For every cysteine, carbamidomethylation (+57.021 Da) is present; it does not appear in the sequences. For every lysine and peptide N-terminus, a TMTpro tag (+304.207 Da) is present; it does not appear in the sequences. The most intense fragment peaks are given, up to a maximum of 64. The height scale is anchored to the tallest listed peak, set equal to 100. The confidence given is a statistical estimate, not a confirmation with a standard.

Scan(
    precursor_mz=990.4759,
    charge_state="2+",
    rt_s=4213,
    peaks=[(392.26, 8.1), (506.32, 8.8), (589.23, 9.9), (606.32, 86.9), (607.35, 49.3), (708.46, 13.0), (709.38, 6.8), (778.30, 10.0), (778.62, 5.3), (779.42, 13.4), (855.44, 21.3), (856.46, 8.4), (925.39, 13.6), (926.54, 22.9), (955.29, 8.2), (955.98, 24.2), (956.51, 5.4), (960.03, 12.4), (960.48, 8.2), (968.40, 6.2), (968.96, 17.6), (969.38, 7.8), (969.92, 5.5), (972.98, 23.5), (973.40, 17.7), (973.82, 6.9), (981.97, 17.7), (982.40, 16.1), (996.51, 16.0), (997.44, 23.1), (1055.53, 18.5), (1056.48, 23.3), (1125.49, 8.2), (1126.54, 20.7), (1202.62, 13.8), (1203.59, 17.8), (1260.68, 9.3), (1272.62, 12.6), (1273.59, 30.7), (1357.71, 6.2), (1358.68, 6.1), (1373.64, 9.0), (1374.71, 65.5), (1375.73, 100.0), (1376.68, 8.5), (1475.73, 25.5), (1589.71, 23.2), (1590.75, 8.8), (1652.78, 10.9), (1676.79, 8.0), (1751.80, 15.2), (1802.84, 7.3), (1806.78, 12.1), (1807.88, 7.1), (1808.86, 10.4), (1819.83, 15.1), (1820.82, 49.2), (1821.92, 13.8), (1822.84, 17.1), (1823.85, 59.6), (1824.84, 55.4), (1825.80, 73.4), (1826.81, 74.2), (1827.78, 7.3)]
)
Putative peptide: SNTTFEAFGDYNGPR
Conf.: 0.99
Formula: C81[13C]7H127N21[15N]2O29
Monoisotopic mass: 1978.9346 Da
Share of listed intensity explained: 26%
From protein: ABC-type dipeptide transport system, periplasmic component (KY5_2634, A0A291Q7R3)
Taxon: Streptomyces formicae
Observed mass: 1978.937 Da
Residues the ladder does not order: G9-D10, Y11-R15
What each peak is: 392.26 [b1]; 506.32 [b2]; 589.23 [y5-NH3 or b3-H2O]; 606.32 [y5]; 708.46 [b4]; 709.38 [b4 isotope]; 778.30 [y7]; 855.44 [b5]; 856.46 [b5 isotope]; 925.39 [y8]; 996.51 [y9]; 1055.53 [b7]; 1125.49 [y10]; 1202.62 [b8]; 1272.62 [y11]; 1357.71 [b10-NH3]; 1358.68 [b10-NH3 isotope]; 1373.64 [y12]; 1374.71 [b10]

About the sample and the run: The sample was sourced from Streptomyces formicae. Recorded for this sample: material: whole-cell biomass; medium: SFM agar; time: 5 days growth. Protease: trypsin. Mass spectrometer Orbitrap Eclipse, fragmentation CID. Expect fragment mass errors of up to 0.5 m/z.